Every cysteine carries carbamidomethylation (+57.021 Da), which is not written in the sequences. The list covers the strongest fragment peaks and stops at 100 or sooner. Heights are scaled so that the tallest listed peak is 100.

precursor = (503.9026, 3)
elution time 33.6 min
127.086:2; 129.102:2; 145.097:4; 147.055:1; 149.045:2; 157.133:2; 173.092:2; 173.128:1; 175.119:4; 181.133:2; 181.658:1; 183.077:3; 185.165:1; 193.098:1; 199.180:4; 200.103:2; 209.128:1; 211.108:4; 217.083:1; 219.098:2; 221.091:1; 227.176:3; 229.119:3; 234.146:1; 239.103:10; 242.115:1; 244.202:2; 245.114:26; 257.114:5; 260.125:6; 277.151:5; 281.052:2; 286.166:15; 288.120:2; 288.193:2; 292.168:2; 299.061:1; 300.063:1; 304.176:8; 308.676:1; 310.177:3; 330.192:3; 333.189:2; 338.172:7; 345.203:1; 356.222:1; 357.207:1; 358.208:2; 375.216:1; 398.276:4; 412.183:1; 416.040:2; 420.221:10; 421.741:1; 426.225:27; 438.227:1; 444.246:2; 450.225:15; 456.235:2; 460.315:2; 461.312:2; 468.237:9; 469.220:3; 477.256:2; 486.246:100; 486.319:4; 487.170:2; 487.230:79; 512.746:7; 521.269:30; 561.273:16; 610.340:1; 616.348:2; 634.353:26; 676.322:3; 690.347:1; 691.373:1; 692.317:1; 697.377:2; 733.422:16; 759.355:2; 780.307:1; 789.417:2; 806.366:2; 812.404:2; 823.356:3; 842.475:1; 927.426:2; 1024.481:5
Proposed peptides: {"TADTPPDDSGGLHAR": "90%"}
Modified residues: none; Mass error: +0.3 ppm; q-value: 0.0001; Protein's organism: Mycobacterium tuberculosis; Neutral mass: 1508.686 Da; Stretches of unproven order: T1-A2, G10-A14
Fragment annotation: y1 +R (175.119), y6 (610.340), y7 +S (697.377), y8 +D (812.404), y9 +D (927.426), y10 +P (1024.481), y10++ (512.746), y11++ +P (561.273), b2 +TA (173.092), b3 +D (288.120), a2 (145.097), a3 (260.125)

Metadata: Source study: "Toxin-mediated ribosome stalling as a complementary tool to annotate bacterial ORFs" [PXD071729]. The material is from Mycobacterium tuberculosis H37Rv. Digestion: trypsin. The instrument in this experiment was Orbitrap Eclipse.